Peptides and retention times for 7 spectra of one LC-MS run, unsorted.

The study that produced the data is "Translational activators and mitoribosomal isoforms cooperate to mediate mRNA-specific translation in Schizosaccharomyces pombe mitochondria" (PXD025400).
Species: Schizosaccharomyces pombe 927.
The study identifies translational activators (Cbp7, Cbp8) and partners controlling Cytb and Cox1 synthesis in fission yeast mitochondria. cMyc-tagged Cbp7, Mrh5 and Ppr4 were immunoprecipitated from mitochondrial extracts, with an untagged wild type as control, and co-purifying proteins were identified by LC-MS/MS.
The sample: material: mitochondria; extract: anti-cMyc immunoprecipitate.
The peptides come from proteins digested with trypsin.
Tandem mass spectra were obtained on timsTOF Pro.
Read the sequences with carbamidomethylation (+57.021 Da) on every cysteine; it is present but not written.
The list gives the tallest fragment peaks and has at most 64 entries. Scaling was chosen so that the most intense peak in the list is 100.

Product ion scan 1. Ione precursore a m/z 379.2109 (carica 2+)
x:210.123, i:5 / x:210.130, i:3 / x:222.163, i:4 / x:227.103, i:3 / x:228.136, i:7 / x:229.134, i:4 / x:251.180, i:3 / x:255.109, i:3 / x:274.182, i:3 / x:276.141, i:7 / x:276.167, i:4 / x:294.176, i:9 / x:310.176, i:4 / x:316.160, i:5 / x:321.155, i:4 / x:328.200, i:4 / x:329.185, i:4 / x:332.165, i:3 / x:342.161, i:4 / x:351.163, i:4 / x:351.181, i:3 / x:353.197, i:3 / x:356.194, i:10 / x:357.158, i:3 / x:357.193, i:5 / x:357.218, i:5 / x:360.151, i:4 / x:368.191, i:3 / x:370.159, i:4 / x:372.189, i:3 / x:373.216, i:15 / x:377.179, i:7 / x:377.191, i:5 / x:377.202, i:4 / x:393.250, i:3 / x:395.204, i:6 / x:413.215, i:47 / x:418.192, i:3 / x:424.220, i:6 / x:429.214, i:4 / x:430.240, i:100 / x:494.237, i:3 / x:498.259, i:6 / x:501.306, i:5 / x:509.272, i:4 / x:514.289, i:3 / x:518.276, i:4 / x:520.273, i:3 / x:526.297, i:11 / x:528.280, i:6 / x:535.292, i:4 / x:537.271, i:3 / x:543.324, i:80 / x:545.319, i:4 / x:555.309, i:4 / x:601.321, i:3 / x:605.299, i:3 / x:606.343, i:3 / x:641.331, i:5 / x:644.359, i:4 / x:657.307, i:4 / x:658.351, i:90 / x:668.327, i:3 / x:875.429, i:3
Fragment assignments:
y2+: 276.17
y3+: 373.22
y4+: 430.24
y5+: 543.32
y6+: 658.35
y3-NH3+: 356.19
y4-NH3+: 413.22
y5-NH3+: 526.30
y6-NH3+: 641.33
b3-H2O+: 310.18
Sequence: VDIGPTR [firm]
Elution time: 36.3 minutes

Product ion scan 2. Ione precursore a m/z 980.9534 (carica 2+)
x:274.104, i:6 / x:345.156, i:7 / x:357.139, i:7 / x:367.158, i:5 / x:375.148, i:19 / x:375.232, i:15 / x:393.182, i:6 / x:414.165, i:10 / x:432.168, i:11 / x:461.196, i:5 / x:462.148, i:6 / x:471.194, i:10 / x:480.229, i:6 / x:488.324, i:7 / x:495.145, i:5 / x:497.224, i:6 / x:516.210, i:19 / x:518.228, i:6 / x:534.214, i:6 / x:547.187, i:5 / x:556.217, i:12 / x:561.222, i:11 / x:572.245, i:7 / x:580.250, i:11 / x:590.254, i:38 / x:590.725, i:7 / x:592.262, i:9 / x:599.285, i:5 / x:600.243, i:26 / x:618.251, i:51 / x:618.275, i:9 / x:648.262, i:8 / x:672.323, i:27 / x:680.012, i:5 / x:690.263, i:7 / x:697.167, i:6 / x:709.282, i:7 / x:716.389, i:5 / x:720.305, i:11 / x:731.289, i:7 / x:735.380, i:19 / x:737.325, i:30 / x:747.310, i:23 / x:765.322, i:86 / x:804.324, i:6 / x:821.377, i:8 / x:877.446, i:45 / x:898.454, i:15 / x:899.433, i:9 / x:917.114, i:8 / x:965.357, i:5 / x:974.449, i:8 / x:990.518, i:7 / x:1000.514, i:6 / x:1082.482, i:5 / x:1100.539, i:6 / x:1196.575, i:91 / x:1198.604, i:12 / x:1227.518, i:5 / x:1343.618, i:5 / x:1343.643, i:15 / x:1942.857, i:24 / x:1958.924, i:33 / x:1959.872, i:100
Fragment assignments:
y3+: 375.23
y4+: 488.32
y6+: 735.38
y7+: 898.45
y10+: 1196.58
y11+: 1343.64
y11++: 672.32
b3+: 274.10
b4+: 375.15
b5+: 432.17
b6+: 618.25
b7+: 765.32
y9-NH3+: 1082.48
b4-H2O+: 357.14
b5-H2O+: 414.17
b6-H2O+: 600.24
b7-H2O+: 747.31
a6+: 590.25
a7+: 737.33
internal TGW: 345.16
Sequence: SGETGWFPSNYCSIISR [firm]
Elution time: 84.2 minutes

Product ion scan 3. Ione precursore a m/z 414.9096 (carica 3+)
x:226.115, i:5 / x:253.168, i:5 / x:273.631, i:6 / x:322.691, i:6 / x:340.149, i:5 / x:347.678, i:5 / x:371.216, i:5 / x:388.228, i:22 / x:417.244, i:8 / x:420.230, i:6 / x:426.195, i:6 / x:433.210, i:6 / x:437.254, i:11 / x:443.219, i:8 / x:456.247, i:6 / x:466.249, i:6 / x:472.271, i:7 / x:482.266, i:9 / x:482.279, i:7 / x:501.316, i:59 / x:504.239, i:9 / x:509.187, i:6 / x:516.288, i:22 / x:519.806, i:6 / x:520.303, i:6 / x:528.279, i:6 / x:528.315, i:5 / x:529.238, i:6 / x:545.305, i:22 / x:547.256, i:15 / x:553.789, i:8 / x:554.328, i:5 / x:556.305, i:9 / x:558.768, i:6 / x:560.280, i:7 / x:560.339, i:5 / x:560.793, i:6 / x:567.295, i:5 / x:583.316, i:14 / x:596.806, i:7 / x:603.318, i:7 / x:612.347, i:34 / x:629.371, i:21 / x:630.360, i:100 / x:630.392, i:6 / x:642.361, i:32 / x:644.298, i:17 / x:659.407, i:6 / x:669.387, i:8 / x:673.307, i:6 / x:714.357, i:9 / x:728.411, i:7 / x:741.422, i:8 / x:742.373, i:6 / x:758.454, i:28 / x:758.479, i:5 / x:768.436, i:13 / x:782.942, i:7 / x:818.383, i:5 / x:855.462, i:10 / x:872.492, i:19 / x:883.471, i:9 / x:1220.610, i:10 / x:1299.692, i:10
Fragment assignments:
y3+: 388.23
y4+: 501.32
y5+: 630.36
y6+: 758.45
y7+: 872.49
y8++: 472.27
y5-H2O+: 612.35
y6-NH3+: 741.42
y6-NH3++: 371.22
y7-NH3+: 855.46
y9-H2O++: 519.81
y9-NH3++: 520.30
internal EIVN: 456.25
Sequence: SVLANKEIVNR [firm]
Elution time: 38.0 minutes

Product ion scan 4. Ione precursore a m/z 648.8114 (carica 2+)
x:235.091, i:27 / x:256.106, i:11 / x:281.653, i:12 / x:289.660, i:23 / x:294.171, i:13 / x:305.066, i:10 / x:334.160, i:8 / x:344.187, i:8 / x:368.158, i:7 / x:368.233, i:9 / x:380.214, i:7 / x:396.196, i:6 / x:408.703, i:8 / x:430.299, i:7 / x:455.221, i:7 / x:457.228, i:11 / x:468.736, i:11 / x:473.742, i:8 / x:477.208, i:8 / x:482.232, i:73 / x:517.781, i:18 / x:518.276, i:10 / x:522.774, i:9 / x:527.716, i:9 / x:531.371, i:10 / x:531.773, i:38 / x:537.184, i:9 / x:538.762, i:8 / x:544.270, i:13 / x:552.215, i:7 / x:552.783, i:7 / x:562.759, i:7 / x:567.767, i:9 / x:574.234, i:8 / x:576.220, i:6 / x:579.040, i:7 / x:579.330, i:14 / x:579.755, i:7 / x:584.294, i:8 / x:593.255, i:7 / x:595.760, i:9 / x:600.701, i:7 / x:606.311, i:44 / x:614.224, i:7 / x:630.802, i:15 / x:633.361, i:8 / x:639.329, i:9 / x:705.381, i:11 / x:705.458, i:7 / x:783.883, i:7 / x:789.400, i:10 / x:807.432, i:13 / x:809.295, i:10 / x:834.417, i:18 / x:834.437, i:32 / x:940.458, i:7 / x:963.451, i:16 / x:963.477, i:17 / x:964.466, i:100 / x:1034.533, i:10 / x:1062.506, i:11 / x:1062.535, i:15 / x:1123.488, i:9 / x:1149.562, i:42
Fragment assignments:
y2+: 235.09
y3+: 334.16
b2+: 294.17
b5+: 606.31
b6+: 705.38
b7+: 834.42
b8+: 963.48
b8++: 482.23
b9+: 1062.54
b9++: 531.77
b10+: 1149.56
y5-H2O+: 574.23
b6-H2O++: 344.19
b7-H2O++: 408.70
b9-H2O++: 522.77
a3+: 380.21
a9+: 1034.53
internal VEEV: 457.23
Sequence: HRNPTVEEVSE [firm]
Elution time: 30.9 minutes

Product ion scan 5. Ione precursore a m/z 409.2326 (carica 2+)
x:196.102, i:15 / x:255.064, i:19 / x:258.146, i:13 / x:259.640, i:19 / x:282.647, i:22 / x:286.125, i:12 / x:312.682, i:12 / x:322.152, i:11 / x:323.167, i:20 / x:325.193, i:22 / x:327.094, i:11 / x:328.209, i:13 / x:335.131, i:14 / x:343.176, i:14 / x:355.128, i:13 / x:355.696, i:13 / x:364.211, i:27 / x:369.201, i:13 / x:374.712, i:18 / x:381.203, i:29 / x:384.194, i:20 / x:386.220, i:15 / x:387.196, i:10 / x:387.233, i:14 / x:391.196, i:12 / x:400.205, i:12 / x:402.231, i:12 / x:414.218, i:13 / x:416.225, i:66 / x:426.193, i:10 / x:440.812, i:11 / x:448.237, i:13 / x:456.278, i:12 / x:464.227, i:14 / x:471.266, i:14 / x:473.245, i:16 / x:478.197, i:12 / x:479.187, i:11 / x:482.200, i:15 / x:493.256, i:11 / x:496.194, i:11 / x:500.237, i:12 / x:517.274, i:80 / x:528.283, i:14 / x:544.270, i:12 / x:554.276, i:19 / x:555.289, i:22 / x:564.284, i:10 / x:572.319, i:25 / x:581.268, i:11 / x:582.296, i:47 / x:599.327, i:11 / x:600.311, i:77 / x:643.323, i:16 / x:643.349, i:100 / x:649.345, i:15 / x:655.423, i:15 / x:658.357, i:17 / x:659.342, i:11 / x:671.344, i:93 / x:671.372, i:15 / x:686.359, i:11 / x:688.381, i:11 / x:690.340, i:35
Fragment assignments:
y5+: 493.26
y6+: 564.28
y6++: 282.65
b3+: 325.19
b6+: 600.31
b7+: 671.34
y7-H2O+: 643.35
b6-H2O+: 582.30
Sequence: RPASSTAK [good]
Elution time: 6.0 minutes

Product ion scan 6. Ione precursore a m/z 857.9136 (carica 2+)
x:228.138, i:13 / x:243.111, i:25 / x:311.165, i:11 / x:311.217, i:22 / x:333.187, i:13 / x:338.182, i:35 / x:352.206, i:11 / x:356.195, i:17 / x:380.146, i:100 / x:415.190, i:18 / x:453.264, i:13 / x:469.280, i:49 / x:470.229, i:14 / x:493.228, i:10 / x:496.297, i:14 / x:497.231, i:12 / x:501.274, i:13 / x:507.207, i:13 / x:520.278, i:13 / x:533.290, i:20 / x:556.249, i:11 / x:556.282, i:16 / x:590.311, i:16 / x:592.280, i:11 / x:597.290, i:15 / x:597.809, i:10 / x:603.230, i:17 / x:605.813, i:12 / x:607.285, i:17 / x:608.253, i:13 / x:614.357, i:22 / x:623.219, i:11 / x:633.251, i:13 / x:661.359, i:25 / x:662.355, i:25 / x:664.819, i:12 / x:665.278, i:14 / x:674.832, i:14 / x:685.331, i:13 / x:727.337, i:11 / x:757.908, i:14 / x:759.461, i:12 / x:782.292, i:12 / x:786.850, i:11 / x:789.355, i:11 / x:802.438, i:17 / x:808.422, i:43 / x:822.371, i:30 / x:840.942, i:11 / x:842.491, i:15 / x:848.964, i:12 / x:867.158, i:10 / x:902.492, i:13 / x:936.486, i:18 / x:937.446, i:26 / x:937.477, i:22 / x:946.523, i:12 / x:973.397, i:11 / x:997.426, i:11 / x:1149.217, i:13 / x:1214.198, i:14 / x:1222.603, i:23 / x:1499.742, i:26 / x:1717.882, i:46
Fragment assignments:
y5+: 533.29
y6+: 590.31
y7+: 661.36
y8+: 808.42
y9+: 937.48
y12+: 1222.60
b3+: 380.15
b4+: 493.23
b5+: 608.25
b6+: 665.28
internal YDID: 507.21
Sequence: TYDIDGIEFAGTGDLK [firm]
Elution time: 82.1 minutes

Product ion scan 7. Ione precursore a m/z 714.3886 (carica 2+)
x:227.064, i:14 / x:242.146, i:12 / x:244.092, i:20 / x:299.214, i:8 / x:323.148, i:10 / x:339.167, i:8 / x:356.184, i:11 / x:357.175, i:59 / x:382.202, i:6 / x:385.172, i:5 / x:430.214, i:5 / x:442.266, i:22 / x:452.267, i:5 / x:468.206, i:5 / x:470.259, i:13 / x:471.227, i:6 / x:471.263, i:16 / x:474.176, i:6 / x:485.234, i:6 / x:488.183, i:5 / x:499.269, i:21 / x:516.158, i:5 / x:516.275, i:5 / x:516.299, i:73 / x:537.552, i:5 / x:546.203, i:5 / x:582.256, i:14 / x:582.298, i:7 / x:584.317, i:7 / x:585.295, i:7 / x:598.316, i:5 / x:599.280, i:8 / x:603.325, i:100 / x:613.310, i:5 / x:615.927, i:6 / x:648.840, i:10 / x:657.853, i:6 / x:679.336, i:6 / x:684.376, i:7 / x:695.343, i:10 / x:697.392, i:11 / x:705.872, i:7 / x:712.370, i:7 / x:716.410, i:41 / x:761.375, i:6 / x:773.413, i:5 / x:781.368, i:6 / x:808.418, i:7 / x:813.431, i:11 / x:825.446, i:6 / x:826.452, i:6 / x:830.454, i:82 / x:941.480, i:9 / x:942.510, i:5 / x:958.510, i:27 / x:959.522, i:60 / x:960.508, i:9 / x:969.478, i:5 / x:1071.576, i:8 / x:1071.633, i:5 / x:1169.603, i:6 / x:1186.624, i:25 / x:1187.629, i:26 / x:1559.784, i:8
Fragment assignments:
y4+: 516.30
y5+: 603.33
y6+: 716.41
y7+: 830.45
y8+: 958.51
y10+: 1186.62
y11++: 657.85
b2+: 242.15
b3+: 357.18
b4+: 470.26
b5+: 598.32
b6+: 712.37
b7+: 825.45
y4-NH3+: 499.27
y7-NH3+: 813.43
y8-NH3+: 941.48
y10-NH3+: 1169.60
y10-NH3++: 585.30
y11-H2O++: 648.84
b3-H2O+: 339.17
b6-NH3+: 695.34
b7-NH3+: 808.42
a4+: 442.27
prec-NH3++: 705.87
internal QD: 244.09
internal QDLQ: 485.23
y10+ iso1: 1187.63
Sequence: IQDLQNLSPMLR [firm]
Elution time: 74.2 minutes